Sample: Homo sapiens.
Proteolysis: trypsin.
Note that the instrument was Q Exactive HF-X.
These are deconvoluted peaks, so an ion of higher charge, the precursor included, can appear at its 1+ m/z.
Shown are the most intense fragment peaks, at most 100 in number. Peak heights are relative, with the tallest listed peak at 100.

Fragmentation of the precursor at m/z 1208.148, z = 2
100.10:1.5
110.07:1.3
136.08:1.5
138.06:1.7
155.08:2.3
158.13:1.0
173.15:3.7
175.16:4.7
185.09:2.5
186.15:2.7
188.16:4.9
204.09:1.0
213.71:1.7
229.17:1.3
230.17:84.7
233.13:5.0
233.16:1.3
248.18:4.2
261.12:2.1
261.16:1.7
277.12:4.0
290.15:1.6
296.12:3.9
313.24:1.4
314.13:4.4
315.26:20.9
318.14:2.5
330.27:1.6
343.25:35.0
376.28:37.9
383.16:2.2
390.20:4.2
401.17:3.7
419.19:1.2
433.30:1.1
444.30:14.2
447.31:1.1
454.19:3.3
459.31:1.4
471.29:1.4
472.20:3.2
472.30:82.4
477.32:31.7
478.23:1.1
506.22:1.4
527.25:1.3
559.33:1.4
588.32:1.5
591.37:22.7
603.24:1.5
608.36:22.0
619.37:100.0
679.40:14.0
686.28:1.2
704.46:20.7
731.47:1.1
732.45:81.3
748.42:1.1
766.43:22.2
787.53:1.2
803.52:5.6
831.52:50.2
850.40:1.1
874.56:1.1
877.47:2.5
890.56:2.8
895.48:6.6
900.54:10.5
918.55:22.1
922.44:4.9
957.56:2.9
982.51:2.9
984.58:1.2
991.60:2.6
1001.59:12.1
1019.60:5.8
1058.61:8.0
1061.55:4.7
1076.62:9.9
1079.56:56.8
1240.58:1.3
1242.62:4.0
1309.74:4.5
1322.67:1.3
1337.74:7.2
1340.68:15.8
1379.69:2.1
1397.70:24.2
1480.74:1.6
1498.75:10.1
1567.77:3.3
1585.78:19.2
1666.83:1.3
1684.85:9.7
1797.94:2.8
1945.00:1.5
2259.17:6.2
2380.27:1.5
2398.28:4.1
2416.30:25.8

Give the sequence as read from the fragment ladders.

The precursor is at m/z 1208.148, its charge is 2+, and its neutral mass is 2414.281 Da.

Series: y; read from: C-terminus; start: water plus a proton (19.018):
y1 376.28: +357.26 = K(+229.16)
y2 477.32: +101.04 = T
y3 608.36: +131.04 = M
y4 679.40: +71.04 = A
y5 766.43: +87.03 = S
y6 895.48: +129.05 = E
y7 982.51: +87.03 = S
y8 1079.56: +97.05 = P
y9 1242.62: +163.06 = Y
The gap from the last y ion to the whole peptide (MH+) is 1172.67, which corresponds to an unassigned stretch

Reading the b ions from the N-terminus, with a proton (1.007) as the start:
b1 343.25: +342.24 = L/I with the terminal +229.16
b2 472.30: +129.05 = E
b3 619.37: +147.07 = F
b4 732.45: +113.08 = L/I
b5 831.52: +99.07 = V
b6 918.55: +87.03 = S
b7 1019.60: +101.05 = T
b8 1076.62: +57.02 = G

Joining the ladders at b 1076.62 and y 1242.62: 97.06 = P

Answer: the peptide is (tmt)-LEFIVSTGPYPSESAMTK(tmt), with calculated mass 2414.281 Da. The masses do not tell L from I, so that choice is not read from the ladders.

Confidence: firm, 99%
Ion assignments:
m/z 136.08: immonium Y
m/z 155.08: internal-GP
m/z 185.09: internal-PS
m/z 230.17: intact tag
m/z 233.13: internal-PY-CO
m/z 233.16: internal-FI-CO
m/z 261.12: internal-PY
m/z 261.16: internal-FI
m/z 277.12: internal-EF
m/z 296.12: internal-PSE-H2O
m/z 314.13: internal-PSE
m/z 315.26: a1
m/z 318.14: internal-GPY
m/z 343.25: b1
m/z 376.28: y1
m/z 401.17: internal-PSES
m/z 419.19: internal-TGPY
m/z 444.30: a2
m/z 459.31: y2-H2O
m/z 472.20: internal-PSESA
m/z 472.30: b2
m/z 477.32: y2
m/z 591.37: a3
m/z 603.24: internal-PSESAM
m/z 608.36: y3
m/z 619.37: b3
m/z 679.40: y4
m/z 704.46: a4
m/z 732.45: b4
m/z 748.42: y5-H2O
m/z 766.43: y5
m/z 803.52: a5
m/z 831.52: b5
m/z 877.47: y6-H2O
m/z 890.56: a6
m/z 895.48: y6
m/z 900.54: b6-H2O
m/z 918.55: b6
m/z 982.51: y7
m/z 991.60: a7
m/z 1001.59: b7-H2O
m/z 1019.60: b7
m/z 1058.61: b8-H2O
m/z 1061.55: y8-H2O
m/z 1076.62: b8
m/z 1079.56: y8
m/z 1242.62: y9
m/z 1567.77: y13-NH3
m/z 1666.83: y14-NH3